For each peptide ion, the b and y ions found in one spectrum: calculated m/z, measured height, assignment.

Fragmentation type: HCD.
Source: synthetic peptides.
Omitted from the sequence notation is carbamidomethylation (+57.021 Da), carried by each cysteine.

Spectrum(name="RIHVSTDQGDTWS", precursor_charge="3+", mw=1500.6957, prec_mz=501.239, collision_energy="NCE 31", msms={106.050: (4446, "y1"), 204.129: (599, "b3++"), 253.664: (483, "b4++"), 270.192: (775, "b2"), 292.129: (1385, "y2"), 297.180: (1111, "b5++"), 347.703: (351, "b6++"), 405.217: (3289, "b7++"), 407.251: (3955, "b3"), 469.246: (3694, "b8++"), 497.757: (3049, "b9++"), 506.320: (3857, "b4"), 555.270: (10000, "b10++"), 593.352: (1172, "b5"), 605.794: (3972, "b11++"), 694.399: (1011, "b6"), 809.426: (3145, "b7"), 937.485: (1119, "b8"), 994.506: (768, "b9"), 1109.533: (1508, "b10"), 1210.581: (909, "b11")})

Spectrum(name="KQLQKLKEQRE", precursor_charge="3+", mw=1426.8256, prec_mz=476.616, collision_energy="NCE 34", msms={148.060: (3569, "y1"), 432.220: (2126, "y3"), 465.772: (2182, "y7++"), 561.263: (5367, "y4"), 586.343: (10000, "y9++"), 650.373: (8466, "y10++"), 689.358: (5358, "y5"), 802.442: (1945, "y6")})

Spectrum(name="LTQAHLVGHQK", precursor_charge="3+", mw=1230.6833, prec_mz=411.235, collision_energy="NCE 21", msms={147.113: (345, "y1"), 215.139: (1517, "b2"), 341.206: (401, "y6++"), 409.735: (391, "y7++"), 445.254: (1015, "y8++"), 469.252: (382, "y4"), 509.283: (5010, "y9++"), 551.294: (988, "b5"), 559.807: (10000, "y10++"), 568.320: (701, "y5"), 681.404: (290, "y6")})

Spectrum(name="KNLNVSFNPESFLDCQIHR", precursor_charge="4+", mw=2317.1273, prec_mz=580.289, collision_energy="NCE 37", msms={156.593: (358, "y2++"), 175.119: (7075, "y1"), 213.135: (415, "y3++"), 243.145: (873, "b2"), 312.178: (6729, "y2"), 328.690: (566, "b6++"), 356.229: (1309, "b3"), 357.179: (1570, "y5++"), 414.693: (1278, "y6++"), 425.262: (5225, "y3"), 467.891: (1449, "y11+++"), 470.272: (2710, "b4"), 471.235: (2391, "y7++"), 544.769: (1190, "y8++"), 553.320: (3137, "y4"), 569.341: (5376, "b5"), 588.285: (2734, "y9++"), 652.806: (1125, "y10++"), 656.373: (3677, "b6"), 701.333: (5112, "y11++"), 713.351: (7412, "y5"), 715.346: (966, "b18+++"), 803.441: (2292, "b7"), 828.378: (10000, "y6"), 883.414: (335, "b15++"), 917.484: (1592, "b8"), 941.462: (6045, "y7"), 1088.531: (2316, "y8"), 1175.563: (4924, "y9"), 1304.605: (1665, "y10"), 1401.658: (618, "y11")})

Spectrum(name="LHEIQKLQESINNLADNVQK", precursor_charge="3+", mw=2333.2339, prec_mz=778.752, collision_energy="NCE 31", msms={147.113: (5093, "y1"), 251.150: (10000, "b2"), 275.171: (2703, "y2"), 374.240: (1422, "y3"), 380.193: (5835, "b3"), 488.283: (2279, "y4"), 493.277: (1526, "b4"), 560.311: (1104, "b9++"), 603.310: (2251, "y5"), 603.828: (1604, "b10++"), 621.336: (5337, "b5"), 674.347: (5679, "y6"), 717.391: (1167, "b12++"), 774.412: (2106, "b13++"), 787.431: (2294, "y7"), 901.474: (2427, "y8"), 1015.517: (5381, "y9"), 1030.542: (9692, "b18++"), 1042.553: (1473, "y18++"), 1344.675: (1278, "y12")})

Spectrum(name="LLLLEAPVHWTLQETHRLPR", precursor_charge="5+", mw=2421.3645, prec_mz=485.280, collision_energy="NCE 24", msms={227.175: (6177, "b2"), 272.172: (58, "y2"), 339.712: (124, "y5++"), 340.259: (1949, "b3"), 346.193: (97, "y8+++"), 383.888: (103, "y9+++"), 390.235: (641, "y6++"), 453.344: (607, "b4"), 454.757: (1622, "y7++"), 518.786: (2751, "y8++"), 525.283: (2235, "y12+++"), 558.306: (534, "y13+++"), 575.328: (593, "y9++"), 582.386: (911, "b5"), 590.657: (10000, "y14+++"), 614.336: (6016, "y15+++"), 625.852: (1030, "y10++"), 637.369: (168, "b11++"), 657.350: (7808, "y16+++"), 695.045: (4612, "y17+++"), 718.891: (1996, "y11++"), 732.739: (266, "y18+++"), 787.421: (818, "y12++"), 836.955: (230, "y13++"), 885.482: (507, "y14++"), 921.000: (155, "y15++")})